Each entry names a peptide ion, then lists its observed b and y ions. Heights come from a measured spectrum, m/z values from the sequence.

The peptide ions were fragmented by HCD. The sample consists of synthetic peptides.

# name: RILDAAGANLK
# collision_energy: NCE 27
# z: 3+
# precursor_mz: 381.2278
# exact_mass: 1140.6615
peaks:
147.113 , 13 (y1+)
251.653 , 2 (y5++)
260.197 , 9 (y2+)
270.192 , 13 (b2+)
287.171 , 4 (y6++)
322.690 , 7 (y7++)
374.240 , 11 (y3+)
383.277 , 12 (b3+)
445.277 , 12 (y4+)
498.303 , 100 (b4+)
502.298 , 100 (y5+)
569.341 , 88 (b5+)
573.336 , 25 (y6+)
640.378 , 4 (b6+)
644.373 , 4 (y7+)
697.399 , 2 (b7+)
//

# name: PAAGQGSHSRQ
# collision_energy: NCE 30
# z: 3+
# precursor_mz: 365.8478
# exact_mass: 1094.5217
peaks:
147.076 , 10 (y1+)
169.097 , 33 (b2+)
240.134 , 8 (b3+)
264.138 , 20 (y4++)
297.156 , 6 (b4+)
303.178 , 9 (y2+)
307.654 , 8 (y5++)
336.165 , 23 (y6++)
390.210 , 54 (y3+)
400.194 , 21 (y7++)
428.705 , 55 (y8++)
464.223 , 53 (y9++)
499.742 , 37 (y10++)
527.268 , 42 (y4+)
614.300 , 26 (y5+)
671.322 , 100 (y6+)
799.381 , 14 (y7+)
856.402 , 27 (y8+)
927.439 , 2 (y9+)
//

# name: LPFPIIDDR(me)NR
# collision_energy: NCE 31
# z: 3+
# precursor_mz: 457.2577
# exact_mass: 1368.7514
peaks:
175.119 , 1 (y1+)
211.144 , 8 (b2+)
230.143 , 4 (y3++)
287.656 , 16 (y4++)
345.170 , 1 (y5++)
358.213 , 1 (b3+)
401.712 , 3 (y6++)
458.254 , 6 (y7++)
459.279 , 4 (y3+)
506.780 , 100 (y8++)
574.306 , 2 (y4+)
580.315 , 33 (y9++)
628.841 , 24 (y10++)
//

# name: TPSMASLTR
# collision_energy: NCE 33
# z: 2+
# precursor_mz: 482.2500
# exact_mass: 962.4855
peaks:
175.119 , 13 (y1+)
199.108 , 29 (b2+)
276.167 , 3 (y2+)
286.140 , 25 (b3+)
339.684 , 1 (y6++)
389.251 , 5 (y3+)
431.726 , 73 (y8++)
476.283 , 33 (y4+)
488.217 , 1 (b5+)
547.320 , 89 (y5+)
678.360 , 55 (y6+)
688.333 , 2 (b7+)
765.392 , 100 (y7+)
862.445 , 11 (y8+)
//

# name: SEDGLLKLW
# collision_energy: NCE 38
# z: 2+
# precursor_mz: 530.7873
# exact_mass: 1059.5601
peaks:
205.097 , 52 (y1+)
217.082 , 100 (b2+)
318.181 , 38 (y2+)
332.109 , 18 (b3+)
389.130 , 14 (b4+)
446.276 , 60 (y3+)
502.214 , 10 (b5+)
559.360 , 31 (y4+)
615.298 , 4 (b6+)
672.444 , 3 (y5+)
729.466 , 9 (y6+)
743.393 , 2 (b7+)
844.493 , 15 (y7+)
856.477 , 8 (b8+)
//

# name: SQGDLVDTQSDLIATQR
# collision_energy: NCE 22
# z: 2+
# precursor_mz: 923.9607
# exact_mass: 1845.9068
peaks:
175.119 , 11 (y1+)
216.098 , 18 (b2+)
273.119 , 5 (b3+)
303.178 , 16 (y2+)
388.146 , 21 (b4+)
404.225 , 39 (y3+)
475.262 , 100 (y4+)
501.230 , 31 (b5+)
588.346 , 23 (y5+)
600.299 , 50 (b6+)
701.430 , 13 (y6+)
715.326 , 22 (b7+)
730.391 , 2 (y13++)
816.415 , 27 (y15++)
880.445 , 3 (y16++)
903.489 , 39 (y8+)
944.432 , 11 (b9+)
1031.548 , 21 (y9+)
1132.596 , 26 (y10+)
1146.491 , 5 (b11+)
1247.623 , 79 (y11+)
1259.575 , 8 (b12+)
1346.691 , 29 (y12+)
1372.659 , 19 (b13+)
1443.696 , 7 (b14+)
1459.775 , 7 (y13+)
1544.744 , 2 (b15+)
1574.802 , 2 (y14+)
1631.823 , 8 (y15+)
1672.802 , 2 (b16+)
//

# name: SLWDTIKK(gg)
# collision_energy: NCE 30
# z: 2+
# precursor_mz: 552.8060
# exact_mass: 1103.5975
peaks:
201.123 , 35 (b2+)
261.156 , 13 (y1+)
387.203 , 9 (b3+)
389.251 , 34 (y2+)
452.748 , 22 (y6++)
502.230 , 3 (b4+)
502.335 , 16 (y3+)
509.290 , 2 (y7++)
603.277 , 3 (b5+)
603.382 , 38 (y4+)
718.409 , 79 (y5+)
904.489 , 100 (y6+)
//

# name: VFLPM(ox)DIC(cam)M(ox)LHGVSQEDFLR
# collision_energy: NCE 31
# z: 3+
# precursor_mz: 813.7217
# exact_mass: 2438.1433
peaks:
175.119 , 13 (y1+)
247.144 , 100 (b2+)
288.203 , 2 (y2+)
360.228 , 6 (b3+)
435.271 , 20 (y3+)
550.298 , 6 (y4+)
594.294 , 10 (y10++)
650.836 , 2 (y11++)
679.341 , 6 (y5+)
724.354 , 2 (y12++)
773.367 , 2 (b13++)
804.369 , 10 (y13++)
807.400 , 5 (y6+)
860.911 , 11 (y14++)
894.432 , 24 (y7+)
918.424 , 16 (y15++)
991.942 , 9 (y16++)
992.458 , 10 (b8+)
993.500 , 8 (y8+)
1040.469 , 32 (y17++)
1050.521 , 42 (y9+)
1097.010 , 5 (y18++)
1187.580 , 20 (y10+)
1300.664 , 5 (y11+)
1447.700 , 1 (y12+)
1607.730 , 2 (y13+)
//

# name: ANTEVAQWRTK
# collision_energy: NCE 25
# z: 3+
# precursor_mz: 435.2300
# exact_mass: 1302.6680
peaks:
147.113 , 4 (y1+)
186.087 , 24 (b2+)
248.160 , 3 (y2+)
287.135 , 4 (b3+)
295.674 , 2 (y4++)
359.703 , 5 (y5++)
395.222 , 24 (y6++)
404.262 , 5 (y3+)
444.756 , 55 (y7++)
509.277 , 30 (y8++)
559.801 , 100 (y9++)
590.341 , 17 (y4+)
616.823 , 31 (y10++)
718.399 , 11 (y5+)
789.437 , 18 (y6+)
888.505 , 9 (y7+)
1017.548 , 1 (y8+)
//

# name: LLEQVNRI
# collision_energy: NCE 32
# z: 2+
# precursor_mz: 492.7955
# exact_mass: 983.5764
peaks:
132.102 , 7 (y1+)
227.175 , 22 (b2+)
288.203 , 4 (y2+)
356.218 , 3 (b3+)
402.246 , 20 (y3+)
484.277 , 3 (b4+)
501.314 , 25 (y4+)
629.373 , 38 (y5+)
758.416 , 100 (y6+)
871.500 , 22 (y7+)
//

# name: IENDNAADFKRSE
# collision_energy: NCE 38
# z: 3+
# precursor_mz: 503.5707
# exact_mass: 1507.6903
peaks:
148.060 , 90 (y1+)
235.092 , 9 (y2+)
243.134 , 32 (b2+)
333.682 , 31 (y5++)
391.194 , 69 (y3+)
426.714 , 14 (y7++)
462.233 , 16 (y8++)
519.289 , 44 (y4+)
576.768 , 18 (y10++)
633.789 , 15 (y11++)
666.357 , 100 (y5+)
781.384 , 74 (y6+)
852.421 , 100 (y7+)
923.458 , 44 (y8+)
1037.501 , 26 (y9+)
1152.528 , 11 (y10+)
//

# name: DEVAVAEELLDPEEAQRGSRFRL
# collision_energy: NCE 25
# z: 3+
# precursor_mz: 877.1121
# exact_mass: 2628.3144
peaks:
245.077 , 12 (b2+)
344.145 , 12 (b3+)
415.182 , 17 (b4+)
514.251 , 7 (b5+)
545.815 , 2 (y9++)
585.288 , 4 (b6+)
610.336 , 2 (y10++)
723.384 , 100 (y12++)
780.898 , 4 (y13++)
837.440 , 5 (y14++)
843.373 , 5 (b8+)
893.982 , 5 (y15++)
956.457 , 6 (b9+)
958.503 , 7 (y16++)
1023.024 , 9 (y17++)
1058.543 , 21 (y18++)
1069.541 , 2 (b10+)
1108.077 , 9 (y19++)
1143.595 , 8 (y20++)
1184.568 , 3 (b11+)
//